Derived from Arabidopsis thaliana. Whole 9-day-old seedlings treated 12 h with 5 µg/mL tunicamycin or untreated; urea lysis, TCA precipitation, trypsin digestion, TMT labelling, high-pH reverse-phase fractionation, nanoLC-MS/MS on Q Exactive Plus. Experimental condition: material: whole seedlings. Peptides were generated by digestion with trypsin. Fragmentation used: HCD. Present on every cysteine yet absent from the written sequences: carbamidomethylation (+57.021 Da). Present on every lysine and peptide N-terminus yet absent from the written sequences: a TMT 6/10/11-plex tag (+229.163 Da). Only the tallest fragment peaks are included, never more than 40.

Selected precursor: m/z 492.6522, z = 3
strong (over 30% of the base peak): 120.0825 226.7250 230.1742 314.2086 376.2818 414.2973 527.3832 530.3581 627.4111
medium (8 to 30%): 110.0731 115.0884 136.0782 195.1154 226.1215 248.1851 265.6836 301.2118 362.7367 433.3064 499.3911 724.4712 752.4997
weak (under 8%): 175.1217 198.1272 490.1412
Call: ALIPQPPPGK 99%
Modified residues: only the fixed ones; Monoisotopic mass: 1474.9277 Da; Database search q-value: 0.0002; Residues the ladder does not order: P4-Q5
Peaks accounted for:
195.12	int. PP
198.13	int. PQ-CO
226.12	int. PQ
230.17	whole tag
265.68	y3++
301.21	b1+
314.21	y4++
362.74	y5++
376.28	y1+
414.30	b2+
433.31	y2+
499.39	a3+
527.38	b3+
530.36	y3+
627.41	y4+
724.47	y5+
752.50	b5+